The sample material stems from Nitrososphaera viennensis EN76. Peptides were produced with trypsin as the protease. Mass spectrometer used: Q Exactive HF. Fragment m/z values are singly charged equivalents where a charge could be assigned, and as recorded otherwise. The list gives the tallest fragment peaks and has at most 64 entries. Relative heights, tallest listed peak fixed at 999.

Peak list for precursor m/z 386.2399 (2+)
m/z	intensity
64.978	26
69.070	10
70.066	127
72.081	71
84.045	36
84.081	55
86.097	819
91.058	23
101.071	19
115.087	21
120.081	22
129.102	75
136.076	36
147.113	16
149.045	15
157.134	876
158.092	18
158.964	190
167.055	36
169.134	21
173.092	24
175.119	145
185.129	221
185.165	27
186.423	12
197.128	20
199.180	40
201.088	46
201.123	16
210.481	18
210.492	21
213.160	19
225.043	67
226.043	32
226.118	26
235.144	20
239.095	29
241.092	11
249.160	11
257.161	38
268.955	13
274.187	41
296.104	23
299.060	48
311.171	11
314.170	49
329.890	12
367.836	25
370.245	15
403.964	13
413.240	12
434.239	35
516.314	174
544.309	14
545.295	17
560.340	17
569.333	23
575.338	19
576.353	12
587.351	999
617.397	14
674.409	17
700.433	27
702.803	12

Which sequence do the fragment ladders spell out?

For the precursor at m/z 386.2399 in charge state 2+, the neutral mass is 770.465 Da.

y ions, from the C-terminus, starting at water plus a proton (19.018):
y1 175.119: +156.101 = R
y2 274.187: +99.068 = V
y4 516.314: +242.127 = a gap consistent with E + L/I, or K + N
y5 587.351: +71.037 = A
y6 700.433: +113.082 = L/I
Remainder from the last y ion to MH+: 71.04 = A

Sequence with mass gaps: ALA<242.127>VR. Read L as L or I.

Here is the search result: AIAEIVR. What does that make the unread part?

242.127: EI, 242.127 by calculation
Calculated mass 770.465 Da; observed 770.465 Da.

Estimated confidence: 0.99
Fragment ions: {"72.081": "immonium V", "84.045": "immonium E-H2O", "86.097": "immonium L/I", "157.134": "a2", "158.092": "y1-NH3", "173.092": "internal AE-CO", "175.119": "y1", "185.129": "b2", "185.165": "internal IV-CO", "201.088": "internal AE", "213.160": "internal IV", "257.161": "y2-NH3", "274.187": "y2", "314.170": "internal IAE", "370.245": "y3-NH3", "413.240": "internal AEIV", "516.314": "y4", "587.351": "y5", "700.433": "y6"}